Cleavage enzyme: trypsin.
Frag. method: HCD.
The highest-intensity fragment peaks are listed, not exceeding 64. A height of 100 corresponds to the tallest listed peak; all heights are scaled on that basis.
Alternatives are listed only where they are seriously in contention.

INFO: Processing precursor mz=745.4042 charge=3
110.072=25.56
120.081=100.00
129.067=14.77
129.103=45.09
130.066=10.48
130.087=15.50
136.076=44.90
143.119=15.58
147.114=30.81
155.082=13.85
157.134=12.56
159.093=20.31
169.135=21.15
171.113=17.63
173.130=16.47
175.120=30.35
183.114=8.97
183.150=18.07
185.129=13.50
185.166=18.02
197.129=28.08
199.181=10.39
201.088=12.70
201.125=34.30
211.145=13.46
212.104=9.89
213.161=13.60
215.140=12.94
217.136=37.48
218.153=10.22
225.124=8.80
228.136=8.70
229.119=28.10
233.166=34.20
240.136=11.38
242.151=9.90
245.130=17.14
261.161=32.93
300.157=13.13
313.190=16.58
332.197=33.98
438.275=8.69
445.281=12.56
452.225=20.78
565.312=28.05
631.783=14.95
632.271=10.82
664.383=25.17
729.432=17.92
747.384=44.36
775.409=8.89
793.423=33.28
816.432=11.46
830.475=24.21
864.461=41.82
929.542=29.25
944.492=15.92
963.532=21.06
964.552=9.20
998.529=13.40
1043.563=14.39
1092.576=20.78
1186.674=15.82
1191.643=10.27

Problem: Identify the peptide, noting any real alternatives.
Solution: LAQLFDQAGVVEVAEVIYNR, 90%

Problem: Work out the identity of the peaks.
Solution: 120.081 imm(F), 136.076 imm(Y), 157.134 a2, 175.120 y1, 185.129 b2, 228.136 internal-AGV, 300.157 internal-EVA, 313.190 b3, 452.225 y3, 565.312 y4, 664.383 y5, 775.409 y6-H2O, 793.423 y6, 816.432 b7, 864.461 y7, 944.492 b9, 963.532 y8, 1043.563 b10, 1092.576 y9, 1191.643 y10

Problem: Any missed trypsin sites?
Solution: No missed cleavages.

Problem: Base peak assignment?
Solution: The peak at m/z 120.081 is assigned to imm(F), which represents the immonium ion of phenylalanine.

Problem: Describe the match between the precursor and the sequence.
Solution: From the calculated m/z, 745.3987, an error of +7.4 ppm follows.